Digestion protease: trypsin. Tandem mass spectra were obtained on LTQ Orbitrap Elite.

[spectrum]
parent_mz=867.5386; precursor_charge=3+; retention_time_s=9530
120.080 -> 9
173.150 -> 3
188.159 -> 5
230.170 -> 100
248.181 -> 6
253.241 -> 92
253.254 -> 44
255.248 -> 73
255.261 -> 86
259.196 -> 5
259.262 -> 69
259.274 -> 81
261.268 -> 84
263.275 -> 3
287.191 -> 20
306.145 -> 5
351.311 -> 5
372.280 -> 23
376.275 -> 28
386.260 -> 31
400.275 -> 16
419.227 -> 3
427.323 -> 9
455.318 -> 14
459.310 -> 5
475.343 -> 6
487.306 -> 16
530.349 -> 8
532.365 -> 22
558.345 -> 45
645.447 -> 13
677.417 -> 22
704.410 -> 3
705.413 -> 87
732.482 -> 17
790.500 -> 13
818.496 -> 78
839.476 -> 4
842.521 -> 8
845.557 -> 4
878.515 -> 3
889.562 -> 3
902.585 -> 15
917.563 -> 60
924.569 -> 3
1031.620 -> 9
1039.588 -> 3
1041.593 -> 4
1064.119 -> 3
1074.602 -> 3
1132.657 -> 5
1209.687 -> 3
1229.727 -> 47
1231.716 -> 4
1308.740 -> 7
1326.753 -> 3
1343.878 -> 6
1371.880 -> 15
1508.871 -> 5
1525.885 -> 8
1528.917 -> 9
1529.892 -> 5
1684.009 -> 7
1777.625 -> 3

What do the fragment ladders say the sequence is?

With a charge of 3+, the precursor at m/z 867.5386 amounts to 2599.594 Da as a neutral molecule.

In the y series, reading runs from the C-terminus and begins at water plus a proton (19.018):
y1 376.275: +357.257 = K(+229.16)
y2 475.343: +99.068 = V
y3 532.365: +57.022 = G
y4 645.447: +113.082 = L/I
y5 732.482: +87.035 = S
y6 845.557: +113.075 = L/I
y7 902.585: +57.028 = G
y8 1031.620: +129.035 = E
y10 1229.727: +198.107 = a gap consistent with P + T
Going from the last y ion to the whole peptide (MH+): 1370.87 = a gap, left open

b series from the N-terminal end, starting value H+ (1.007):
b1 287.191: +286.184 = G with the terminal +229.16
b2 400.275: +113.084 = L/I
b3 487.306: +87.031 = S
b4 558.345: +71.039 = A
b5 705.413: +147.068 = F
b6 818.496: +113.083 = L/I
b7 917.563: +99.067 = V
b9 1371.880: +454.317 = a gap consistent with K(+229.16) + P

Together the steps give (tmt)-GLSAFLV<gap 454.317><gap 198.107>EGLSLGVK(tmt), with each open stretch written as its mass. I and L are not distinguished.

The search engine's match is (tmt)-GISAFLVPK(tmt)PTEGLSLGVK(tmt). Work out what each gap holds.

The gap of 454.317 is PK(tmt), calculated 454.311.
The gap of 198.107 is PT, calculated 198.100.
Total: 2599.592 Da calculated, 2599.594 Da from the precursor.

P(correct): 99%
Annotated peaks:
mz,ion
376.28,y1+
475.34,y2+
532.37,y3+
645.45,y4+
732.48,y5+
845.56,y6+
902.59,y7+
1031.62,y8+
1229.73,y10+
842.52,y12++
287.19,b1+
400.28,b2+
487.31,b3+
558.35,b4+
705.41,b5+
818.50,b6+
917.56,b7+
1371.88,b9+
878.52,b13++
259.20,a1+
372.28,a2+
459.31,a3+
530.35,a4+
677.42,a5+
790.50,a6+
1343.88,a9+
306.15,int(SAF)
419.23,int(ISAF)
427.32,int(PK(tmt)-CO)
455.32,int(PK(tmt))
839.48,int(PK(tmt)PTEG)
120.08,imm. F
230.17,cleaved tag